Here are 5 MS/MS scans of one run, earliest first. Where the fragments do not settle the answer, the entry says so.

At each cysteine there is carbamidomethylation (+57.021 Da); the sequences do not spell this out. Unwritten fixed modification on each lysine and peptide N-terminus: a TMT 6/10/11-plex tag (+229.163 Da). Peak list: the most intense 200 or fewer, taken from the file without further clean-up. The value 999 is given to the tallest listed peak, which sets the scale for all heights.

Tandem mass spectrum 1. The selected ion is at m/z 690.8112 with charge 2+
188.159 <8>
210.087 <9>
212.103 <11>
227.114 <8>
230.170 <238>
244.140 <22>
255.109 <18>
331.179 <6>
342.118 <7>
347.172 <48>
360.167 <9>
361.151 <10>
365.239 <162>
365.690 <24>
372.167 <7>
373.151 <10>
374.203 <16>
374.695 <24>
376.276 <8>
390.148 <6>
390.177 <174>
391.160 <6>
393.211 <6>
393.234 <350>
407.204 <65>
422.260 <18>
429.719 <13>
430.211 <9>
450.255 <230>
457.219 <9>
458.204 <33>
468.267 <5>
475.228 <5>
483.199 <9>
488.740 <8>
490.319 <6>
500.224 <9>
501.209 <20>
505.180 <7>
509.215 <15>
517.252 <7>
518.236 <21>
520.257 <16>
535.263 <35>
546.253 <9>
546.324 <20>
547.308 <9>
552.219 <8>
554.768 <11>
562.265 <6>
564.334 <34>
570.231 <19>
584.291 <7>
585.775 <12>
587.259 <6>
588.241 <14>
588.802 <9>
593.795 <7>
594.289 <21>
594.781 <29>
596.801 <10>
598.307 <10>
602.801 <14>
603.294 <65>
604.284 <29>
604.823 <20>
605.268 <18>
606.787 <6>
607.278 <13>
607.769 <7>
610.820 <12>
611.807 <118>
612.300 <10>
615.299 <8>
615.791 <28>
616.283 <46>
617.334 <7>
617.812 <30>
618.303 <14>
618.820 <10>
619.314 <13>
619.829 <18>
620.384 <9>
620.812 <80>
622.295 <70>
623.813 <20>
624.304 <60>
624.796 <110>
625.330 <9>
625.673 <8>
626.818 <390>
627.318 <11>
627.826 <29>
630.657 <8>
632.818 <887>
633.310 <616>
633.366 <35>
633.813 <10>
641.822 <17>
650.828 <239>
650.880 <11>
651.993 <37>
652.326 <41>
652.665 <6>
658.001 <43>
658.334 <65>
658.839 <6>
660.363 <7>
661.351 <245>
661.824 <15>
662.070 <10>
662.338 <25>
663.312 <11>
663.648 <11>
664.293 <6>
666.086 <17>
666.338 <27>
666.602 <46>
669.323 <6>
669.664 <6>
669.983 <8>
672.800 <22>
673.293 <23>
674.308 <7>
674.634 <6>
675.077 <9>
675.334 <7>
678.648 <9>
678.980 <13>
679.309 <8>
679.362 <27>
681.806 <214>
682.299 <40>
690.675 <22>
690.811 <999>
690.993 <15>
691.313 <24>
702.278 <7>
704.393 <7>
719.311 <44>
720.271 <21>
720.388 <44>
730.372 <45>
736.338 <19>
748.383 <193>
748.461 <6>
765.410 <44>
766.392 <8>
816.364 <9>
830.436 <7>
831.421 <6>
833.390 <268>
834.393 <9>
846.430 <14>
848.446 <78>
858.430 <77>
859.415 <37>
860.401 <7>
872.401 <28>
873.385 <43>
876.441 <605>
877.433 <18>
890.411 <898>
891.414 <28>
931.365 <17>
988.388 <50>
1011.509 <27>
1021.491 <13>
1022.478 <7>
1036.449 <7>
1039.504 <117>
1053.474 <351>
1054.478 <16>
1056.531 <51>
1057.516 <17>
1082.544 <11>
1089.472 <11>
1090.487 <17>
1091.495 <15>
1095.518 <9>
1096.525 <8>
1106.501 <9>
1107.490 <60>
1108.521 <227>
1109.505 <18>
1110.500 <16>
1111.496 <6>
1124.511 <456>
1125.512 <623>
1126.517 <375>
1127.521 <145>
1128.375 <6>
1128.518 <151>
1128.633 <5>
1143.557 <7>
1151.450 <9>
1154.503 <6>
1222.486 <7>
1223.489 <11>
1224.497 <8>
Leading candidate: YGPNSQYS[+79.9663]R
P(correct): 0.99
Fragment ions: 230.170: whole tag, 244.140: y(2)-98, 342.118: y(2), 365.239: a(1), 393.234: b(1), 407.204: y(3)-98, 422.260: a(2), 450.255: b(2), 505.180: y(3), 535.263: y(4)-98, 547.308: b(3), 622.295: y(5)-98, 641.822: p-98^2, 661.351: b(4), 681.806: p-18^2, 682.299: p-17^2, 690.811: p^2, 691.313: p^2 M+1, 720.271: y(5), 720.388: a(5), 730.372: b(5)-18, 736.338: y(6)-98, 748.383: b(5), 833.390: y(7)-98, 834.393: y(7)-98 M+1, 848.446: a(6), 858.430: b(6)-18, 859.415: b(6)-17, 876.441: b(6), 890.411: y(8)-98, 891.414: y(8)-98 M+1, 931.365: y(7), 988.388: y(8), 1011.509: a(7), 1021.491: b(7)-18, 1022.478: b(7)-17, 1039.504: b(7), 1108.521: b(8)-98

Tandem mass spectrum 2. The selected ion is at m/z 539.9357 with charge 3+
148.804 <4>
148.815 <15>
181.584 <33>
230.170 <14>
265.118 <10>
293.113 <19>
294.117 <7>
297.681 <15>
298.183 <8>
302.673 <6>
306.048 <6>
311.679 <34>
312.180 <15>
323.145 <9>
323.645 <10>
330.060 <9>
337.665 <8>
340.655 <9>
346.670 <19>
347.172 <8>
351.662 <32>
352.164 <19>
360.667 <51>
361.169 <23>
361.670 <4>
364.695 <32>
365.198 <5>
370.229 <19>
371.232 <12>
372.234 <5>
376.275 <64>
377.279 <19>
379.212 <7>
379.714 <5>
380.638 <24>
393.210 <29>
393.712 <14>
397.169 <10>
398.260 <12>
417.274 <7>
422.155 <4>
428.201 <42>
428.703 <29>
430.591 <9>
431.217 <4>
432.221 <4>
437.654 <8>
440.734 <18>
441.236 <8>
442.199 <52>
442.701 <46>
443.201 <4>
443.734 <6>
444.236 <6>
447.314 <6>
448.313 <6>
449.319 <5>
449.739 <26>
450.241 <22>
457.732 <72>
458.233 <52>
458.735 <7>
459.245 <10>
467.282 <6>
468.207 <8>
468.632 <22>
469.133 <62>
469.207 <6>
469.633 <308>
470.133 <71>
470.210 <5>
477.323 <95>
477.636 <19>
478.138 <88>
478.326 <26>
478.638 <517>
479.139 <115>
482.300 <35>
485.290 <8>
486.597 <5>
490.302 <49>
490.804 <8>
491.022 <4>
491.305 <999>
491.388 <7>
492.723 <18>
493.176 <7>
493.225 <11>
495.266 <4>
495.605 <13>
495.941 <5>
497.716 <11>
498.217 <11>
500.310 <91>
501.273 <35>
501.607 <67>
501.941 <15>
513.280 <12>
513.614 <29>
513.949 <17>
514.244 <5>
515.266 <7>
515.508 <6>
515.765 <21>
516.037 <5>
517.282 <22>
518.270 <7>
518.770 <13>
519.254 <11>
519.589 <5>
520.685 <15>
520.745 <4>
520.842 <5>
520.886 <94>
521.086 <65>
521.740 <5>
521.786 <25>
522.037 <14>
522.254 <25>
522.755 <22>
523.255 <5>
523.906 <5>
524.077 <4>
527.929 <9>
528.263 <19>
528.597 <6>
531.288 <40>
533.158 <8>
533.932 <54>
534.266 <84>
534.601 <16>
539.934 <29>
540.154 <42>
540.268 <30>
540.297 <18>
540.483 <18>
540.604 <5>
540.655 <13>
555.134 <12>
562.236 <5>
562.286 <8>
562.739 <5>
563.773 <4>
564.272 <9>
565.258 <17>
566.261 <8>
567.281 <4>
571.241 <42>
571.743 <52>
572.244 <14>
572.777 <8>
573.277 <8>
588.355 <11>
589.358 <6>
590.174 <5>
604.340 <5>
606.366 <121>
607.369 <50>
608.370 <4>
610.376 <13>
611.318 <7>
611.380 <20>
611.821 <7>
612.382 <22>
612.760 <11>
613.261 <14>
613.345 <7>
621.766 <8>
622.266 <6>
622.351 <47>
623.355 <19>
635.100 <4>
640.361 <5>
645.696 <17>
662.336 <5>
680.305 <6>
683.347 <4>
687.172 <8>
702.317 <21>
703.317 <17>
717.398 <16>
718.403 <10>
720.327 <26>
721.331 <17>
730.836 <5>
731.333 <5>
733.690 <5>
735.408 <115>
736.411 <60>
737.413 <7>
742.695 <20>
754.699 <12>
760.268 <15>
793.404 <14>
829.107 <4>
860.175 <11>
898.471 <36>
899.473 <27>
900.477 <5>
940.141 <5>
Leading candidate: S[+79.9663]VSHYEETK
P(correct): 0.90
Other candidates: SVS[+79.9663]HYEETK (0.05)
These differ only in where the modification sits.
Fragment ions (first sequence): 230.170: whole tag, 311.679: b(4)-98^2, 312.180: b(4)-98^2 M+1, 351.662: b(4)-18^2, 352.164: b(4)-18^2 M+1, 360.667: b(4)^2, 361.169: b(4)^2 M+1, 361.670: b(4)^2 M+2, 376.275: y(1), 377.279: y(1) M+1, 393.210: b(5)-98^2, 393.712: b(5)-98^2 M+1, 397.169: b(1), 398.260: b(2)-98, 422.155: internal YEE, 440.734: y(5)-18^2, 441.236: y(5)-18^2 M+1, 442.199: b(5)^2, 442.701: b(5)^2 M+1, 443.201: b(5)^2 M+2, 449.739: y(5)^2, 450.241: y(5)^2 M+1, 457.732: b(6)-98^2, 458.233: b(6)-98^2 M+1, 458.735: b(6)-98^2 M+2, 477.323: y(2), 478.326: y(2) M+1, 485.290: b(3)-98, 497.716: b(6)-18^2, 498.217: b(6)-18^2 M+1, 518.270: y(6)^2, 522.254: b(7)-98^2, 522.755: b(7)-98^2 M+1, 523.255: b(7)-98^2 M+2, 533.932: p-18^3, 534.266: p-18^3 M+1, 534.601: p-18^3 M+2, 539.934: p^3, 540.268: p^3 M+1, 540.604: p^3 M+2, 562.236: b(7)-18^2, 562.739: b(7)-18^2 M+1, 565.258: b(3)-18, 566.261: b(3)-18 M+1, 571.241: b(7)^2, 571.743: b(7)^2 M+1, 572.244: b(7)^2 M+2, 572.777: b(8)-98^2, 573.277: b(8)-98^2 M+1, 588.355: y(3)-18, 589.358: y(3)-18 M+1, 606.366: y(3), 607.369: y(3) M+1, 608.370: y(3) M+2, 611.318: y(8)^2, 611.821: y(8)^2 M+1, 612.760: b(8)-18^2, 613.261: b(8)-18^2 M+1, 621.766: b(8)^2, 622.266: b(8)^2 M+1, 622.351: b(4)-98, 623.355: b(4)-98 M+1, 702.317: b(4)-18, 703.317: b(4)-18 M+1, 717.398: y(4)-18, 718.403: y(4)-18 M+1, 720.327: b(4), 721.331: b(4) M+1, 735.408: y(4), 736.411: y(4) M+1, 737.413: y(4) M+2, 898.471: y(5), 899.473: y(5) M+1, 900.477: y(5) M+2

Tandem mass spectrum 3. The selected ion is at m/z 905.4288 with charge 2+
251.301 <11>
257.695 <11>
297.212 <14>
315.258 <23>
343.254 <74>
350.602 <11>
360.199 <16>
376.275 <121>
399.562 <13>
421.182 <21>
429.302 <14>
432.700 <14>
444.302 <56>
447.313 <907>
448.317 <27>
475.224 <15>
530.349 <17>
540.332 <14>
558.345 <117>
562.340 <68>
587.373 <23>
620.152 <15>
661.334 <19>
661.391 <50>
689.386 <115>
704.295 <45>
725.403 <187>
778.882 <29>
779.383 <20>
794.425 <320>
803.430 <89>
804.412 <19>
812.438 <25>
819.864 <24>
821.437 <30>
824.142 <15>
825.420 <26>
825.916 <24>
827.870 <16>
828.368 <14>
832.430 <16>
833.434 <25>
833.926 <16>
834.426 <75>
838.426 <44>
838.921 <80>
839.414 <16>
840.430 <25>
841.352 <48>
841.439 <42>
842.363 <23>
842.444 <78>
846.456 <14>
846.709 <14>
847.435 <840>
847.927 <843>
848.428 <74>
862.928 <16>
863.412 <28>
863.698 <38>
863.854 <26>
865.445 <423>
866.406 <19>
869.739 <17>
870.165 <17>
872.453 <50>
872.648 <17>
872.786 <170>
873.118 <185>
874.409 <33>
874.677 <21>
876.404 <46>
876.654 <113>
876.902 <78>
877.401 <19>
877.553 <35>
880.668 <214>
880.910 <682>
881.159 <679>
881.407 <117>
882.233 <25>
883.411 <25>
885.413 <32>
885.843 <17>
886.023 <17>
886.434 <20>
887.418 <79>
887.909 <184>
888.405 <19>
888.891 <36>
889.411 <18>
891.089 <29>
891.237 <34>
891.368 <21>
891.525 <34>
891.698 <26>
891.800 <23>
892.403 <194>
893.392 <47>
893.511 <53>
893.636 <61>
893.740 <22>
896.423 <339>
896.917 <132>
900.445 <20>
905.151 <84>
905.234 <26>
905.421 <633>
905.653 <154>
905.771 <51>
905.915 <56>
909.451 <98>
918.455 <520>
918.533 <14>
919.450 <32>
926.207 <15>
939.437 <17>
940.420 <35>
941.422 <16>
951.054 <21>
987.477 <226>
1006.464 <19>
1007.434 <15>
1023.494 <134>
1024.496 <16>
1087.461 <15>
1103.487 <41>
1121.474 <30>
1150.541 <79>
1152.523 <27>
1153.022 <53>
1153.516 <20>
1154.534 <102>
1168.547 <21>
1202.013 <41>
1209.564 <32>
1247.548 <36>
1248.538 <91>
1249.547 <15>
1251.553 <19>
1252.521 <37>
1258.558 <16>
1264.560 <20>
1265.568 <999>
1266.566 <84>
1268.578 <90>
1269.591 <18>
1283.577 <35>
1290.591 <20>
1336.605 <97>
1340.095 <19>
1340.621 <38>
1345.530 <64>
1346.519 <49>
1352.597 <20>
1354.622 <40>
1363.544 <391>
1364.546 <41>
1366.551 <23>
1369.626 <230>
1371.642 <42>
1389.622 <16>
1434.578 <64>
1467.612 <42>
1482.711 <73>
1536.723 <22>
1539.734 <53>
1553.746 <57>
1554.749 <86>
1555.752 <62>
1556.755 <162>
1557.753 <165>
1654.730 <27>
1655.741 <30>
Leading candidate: LTNMNDS[+79.9663]YDAK
P(correct): 0.99
Fragment ions: 315.258: a(1), 343.254: b(1), 376.275: y(1), 429.302: y(2)-18, 444.302: b(2), 447.313: y(2), 448.317: y(2) M+1, 530.349: a(3), 540.332: b(3)-18, 558.345: b(3), 562.340: y(3), 661.391: a(4), 689.386: b(4), 725.403: y(4), 794.425: y(5)-98, 803.430: b(5), 892.403: y(5), 896.423: p-18^2, 896.917: p-18^2 M+1, 900.445: b(6)-18, 909.451: y(6)-98, 918.455: b(6), 987.477: b(7)-98, 1007.434: y(6), 1023.494: y(7)-98, 1024.496: y(7)-98 M+1, 1121.474: y(7), 1150.541: b(8)-98, 1154.534: y(8)-98, 1252.521: y(8), 1265.568: b(9)-98, 1266.566: b(9)-98 M+1, 1268.578: y(9)-98, 1269.591: y(9)-98 M+1, 1336.605: b(10)-98, 1345.530: b(9)-18, 1363.544: b(9), 1364.546: b(9) M+1, 1366.551: y(9), 1369.626: y(10)-98, 1434.578: b(10), 1467.612: y(10)

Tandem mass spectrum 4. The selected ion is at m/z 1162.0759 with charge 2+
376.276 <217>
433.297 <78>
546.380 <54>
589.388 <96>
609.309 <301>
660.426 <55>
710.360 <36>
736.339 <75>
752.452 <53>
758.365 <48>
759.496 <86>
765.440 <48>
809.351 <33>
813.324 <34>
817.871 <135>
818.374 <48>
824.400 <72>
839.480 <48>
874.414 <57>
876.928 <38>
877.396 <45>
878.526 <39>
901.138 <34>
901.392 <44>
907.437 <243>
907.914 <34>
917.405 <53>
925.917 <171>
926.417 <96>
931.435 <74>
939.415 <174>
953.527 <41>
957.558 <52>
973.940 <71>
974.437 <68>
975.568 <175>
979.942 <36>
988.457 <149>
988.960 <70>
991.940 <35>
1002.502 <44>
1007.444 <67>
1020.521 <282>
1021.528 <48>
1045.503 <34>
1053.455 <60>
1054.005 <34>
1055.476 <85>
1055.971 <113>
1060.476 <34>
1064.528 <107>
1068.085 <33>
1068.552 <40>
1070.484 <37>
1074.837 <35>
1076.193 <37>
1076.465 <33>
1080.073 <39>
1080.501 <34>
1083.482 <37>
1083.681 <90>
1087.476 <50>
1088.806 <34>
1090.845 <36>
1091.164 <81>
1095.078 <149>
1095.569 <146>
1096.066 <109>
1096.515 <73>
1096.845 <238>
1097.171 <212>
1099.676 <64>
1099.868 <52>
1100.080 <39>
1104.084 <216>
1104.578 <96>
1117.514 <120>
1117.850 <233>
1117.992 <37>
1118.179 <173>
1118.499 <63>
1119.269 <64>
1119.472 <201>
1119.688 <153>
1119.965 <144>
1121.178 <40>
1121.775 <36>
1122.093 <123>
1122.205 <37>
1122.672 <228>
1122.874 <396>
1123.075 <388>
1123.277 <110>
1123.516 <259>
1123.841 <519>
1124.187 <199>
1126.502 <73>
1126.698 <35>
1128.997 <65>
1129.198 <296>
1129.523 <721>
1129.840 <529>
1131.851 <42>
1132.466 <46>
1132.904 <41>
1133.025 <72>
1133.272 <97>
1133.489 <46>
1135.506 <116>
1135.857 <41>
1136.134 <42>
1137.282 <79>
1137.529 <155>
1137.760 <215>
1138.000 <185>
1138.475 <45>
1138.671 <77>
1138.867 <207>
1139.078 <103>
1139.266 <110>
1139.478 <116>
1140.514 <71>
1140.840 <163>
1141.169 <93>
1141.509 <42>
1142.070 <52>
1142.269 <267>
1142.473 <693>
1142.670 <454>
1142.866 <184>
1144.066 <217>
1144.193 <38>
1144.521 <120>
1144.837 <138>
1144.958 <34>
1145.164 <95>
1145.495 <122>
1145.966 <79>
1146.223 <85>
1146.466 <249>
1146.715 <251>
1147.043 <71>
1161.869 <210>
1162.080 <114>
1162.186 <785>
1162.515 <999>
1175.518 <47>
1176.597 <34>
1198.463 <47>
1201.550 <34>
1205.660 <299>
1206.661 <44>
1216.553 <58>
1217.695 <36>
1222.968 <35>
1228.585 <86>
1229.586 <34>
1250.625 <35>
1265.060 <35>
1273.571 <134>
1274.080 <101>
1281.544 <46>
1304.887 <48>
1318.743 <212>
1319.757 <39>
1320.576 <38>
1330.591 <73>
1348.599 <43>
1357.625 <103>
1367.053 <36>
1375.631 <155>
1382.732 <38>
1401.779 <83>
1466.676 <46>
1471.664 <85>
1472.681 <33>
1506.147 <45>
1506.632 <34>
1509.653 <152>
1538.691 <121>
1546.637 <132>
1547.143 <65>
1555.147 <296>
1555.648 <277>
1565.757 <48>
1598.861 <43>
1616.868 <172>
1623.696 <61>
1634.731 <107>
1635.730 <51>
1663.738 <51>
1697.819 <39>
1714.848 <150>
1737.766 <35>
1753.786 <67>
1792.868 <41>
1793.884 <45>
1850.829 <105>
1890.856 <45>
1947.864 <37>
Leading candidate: TYDTNT[+79.9663]ITESEVNIGK
P(correct): 0.98
Fragment ions: 376.276: y(1), 433.297: y(2), 546.380: y(3), 609.309: b(3), 660.426: y(4), 710.360: b(4), 759.496: y(5), 824.400: b(5), 907.437: b(6)-98, 957.558: y(7)-18, 975.568: y(7), 988.457: y(15)-17^2, 988.960: y(15)-17^2 M+1, 1020.521: b(7)-98, 1021.528: b(7)-98 M+1, 1118.499: b(7), 1162.080: p^2, 1205.660: y(9), 1206.661: y(9) M+1, 1318.743: y(10), 1319.757: y(10) M+1, 1348.599: b(9), 1401.779: y(11)-98, 1466.676: b(11)-98, 1565.757: b(12)-98, 1616.868: y(13)-98, 1635.730: a(12), 1663.738: b(12), 1697.819: y(13)-17, 1714.848: y(13), 1792.868: b(14)-98, 1793.884: b(14)-98 M+1, 1890.856: b(14)

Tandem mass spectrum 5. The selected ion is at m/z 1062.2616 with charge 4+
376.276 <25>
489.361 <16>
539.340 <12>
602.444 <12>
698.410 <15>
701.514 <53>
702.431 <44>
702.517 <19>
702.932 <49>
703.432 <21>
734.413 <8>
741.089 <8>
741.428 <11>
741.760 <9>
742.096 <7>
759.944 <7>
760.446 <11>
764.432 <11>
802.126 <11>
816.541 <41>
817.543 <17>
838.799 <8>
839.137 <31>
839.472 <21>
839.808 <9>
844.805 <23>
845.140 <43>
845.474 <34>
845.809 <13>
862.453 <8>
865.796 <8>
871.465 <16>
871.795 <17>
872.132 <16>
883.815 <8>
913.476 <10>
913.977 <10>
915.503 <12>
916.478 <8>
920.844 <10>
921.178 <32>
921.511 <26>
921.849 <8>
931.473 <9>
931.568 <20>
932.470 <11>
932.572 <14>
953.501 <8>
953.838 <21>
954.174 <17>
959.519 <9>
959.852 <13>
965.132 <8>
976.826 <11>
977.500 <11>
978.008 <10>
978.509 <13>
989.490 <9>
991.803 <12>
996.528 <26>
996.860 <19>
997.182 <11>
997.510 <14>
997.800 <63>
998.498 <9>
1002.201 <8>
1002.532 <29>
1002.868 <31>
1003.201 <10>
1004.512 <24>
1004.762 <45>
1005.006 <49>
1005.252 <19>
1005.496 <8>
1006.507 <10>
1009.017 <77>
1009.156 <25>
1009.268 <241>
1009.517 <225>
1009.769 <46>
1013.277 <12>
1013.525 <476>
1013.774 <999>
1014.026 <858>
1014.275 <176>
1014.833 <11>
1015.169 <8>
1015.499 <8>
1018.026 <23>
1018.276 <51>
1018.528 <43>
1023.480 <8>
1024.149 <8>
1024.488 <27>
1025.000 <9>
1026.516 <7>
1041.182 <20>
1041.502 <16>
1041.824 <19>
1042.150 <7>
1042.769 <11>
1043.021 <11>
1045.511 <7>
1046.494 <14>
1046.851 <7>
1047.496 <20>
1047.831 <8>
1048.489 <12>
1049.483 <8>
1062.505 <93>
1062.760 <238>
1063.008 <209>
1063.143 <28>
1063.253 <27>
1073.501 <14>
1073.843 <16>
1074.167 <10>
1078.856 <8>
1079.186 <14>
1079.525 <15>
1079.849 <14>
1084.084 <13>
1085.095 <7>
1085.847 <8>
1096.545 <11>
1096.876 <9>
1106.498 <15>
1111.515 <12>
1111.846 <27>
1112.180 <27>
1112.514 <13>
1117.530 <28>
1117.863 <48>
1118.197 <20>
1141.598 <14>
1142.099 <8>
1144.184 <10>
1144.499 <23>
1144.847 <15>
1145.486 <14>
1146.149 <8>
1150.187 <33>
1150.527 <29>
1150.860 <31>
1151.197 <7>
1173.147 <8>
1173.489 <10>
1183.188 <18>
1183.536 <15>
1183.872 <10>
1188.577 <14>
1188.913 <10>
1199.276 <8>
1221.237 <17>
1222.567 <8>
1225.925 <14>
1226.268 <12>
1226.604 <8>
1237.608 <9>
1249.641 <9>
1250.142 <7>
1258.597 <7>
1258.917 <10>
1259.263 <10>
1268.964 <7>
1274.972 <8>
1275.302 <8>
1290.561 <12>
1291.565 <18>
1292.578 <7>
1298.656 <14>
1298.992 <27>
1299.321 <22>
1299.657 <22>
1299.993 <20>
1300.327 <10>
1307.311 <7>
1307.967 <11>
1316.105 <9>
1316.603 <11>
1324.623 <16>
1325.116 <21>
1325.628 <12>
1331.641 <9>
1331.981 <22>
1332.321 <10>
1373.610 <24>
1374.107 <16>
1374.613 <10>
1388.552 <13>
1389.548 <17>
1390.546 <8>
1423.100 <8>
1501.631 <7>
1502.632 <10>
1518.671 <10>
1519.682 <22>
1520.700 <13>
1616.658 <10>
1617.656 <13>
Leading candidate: LNEFES[+79.9663]DEDIDELS[+79.9663]ESKEDKDDDVLIK
P(correct): 0.45
Other candidates: LNEFES[+79.9663]DEDIDELSES[+79.9663]KEDKDDDVLIK (0.45)
These differ only in where the modification sits.
Fragment ions (first sequence): 376.276: y(1), 489.361: y(2), 602.444: y(3), 701.514: y(4), 702.431: y(8)^2, 702.517: y(4) M+1, 702.932: y(8)^2 M+1, 703.432: y(8)^2 M+2, 741.089: y(13)^3, 741.428: y(13)^3 M+1, 741.760: y(13)^3 M+2, 742.096: y(13)^3 M+3, 759.944: y(9)^2, 760.446: y(9)^2 M+1, 816.541: y(5), 817.543: y(5) M+1, 862.453: b(5), 931.473: b(6)-98, 931.568: y(6), 932.572: y(6) M+1, 953.501: y(18)^3, 953.838: y(18)^3 M+1, 954.174: y(18)^3 M+2, 1046.494: b(7)-98, 1290.561: b(9)-98, 1291.565: b(9)-98 M+1, 1292.578: b(9)-98 M+2, 1388.552: b(9), 1389.548: b(9) M+1, 1390.546: b(9) M+2, 1501.631: b(10), 1502.632: b(10) M+1, 1518.671: b(11)-98, 1616.658: b(11), 1617.656: b(11) M+1

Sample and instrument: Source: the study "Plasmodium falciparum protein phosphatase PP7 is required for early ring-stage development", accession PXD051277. The biological material was derived from Plasmodium falciparum 3D7. Saponin-lysed schizont pellets, urea lysis, LysC/trypsin digestion, TMT10plex labelling and pooling, SMOAC (TiO2 then Fe-NTA) phosphopeptide enrichment, basic reversed-phase fractionation; Orbitrap Eclipse with HCD MS2 or SPS-MS3 acquisition. Recorded for this sample: strain: 3D7 DiCre PP7-HA:loxP; material: schizonts (saponin-lysed parasite pellet); medium: RPMI 1640 with Albumax II in human erythrocytes; extract: SMOAC phosphopeptide enrichment, basic reversed-phase fractionation; tmt channels: vehicle (DMSO) vs rapamycin-induced PP7 disruption, 5 each; fraction: fraction 4. The proteins were cleaved with trypsin. Spectra from Orbitrap Eclipse, fragmentation method CID.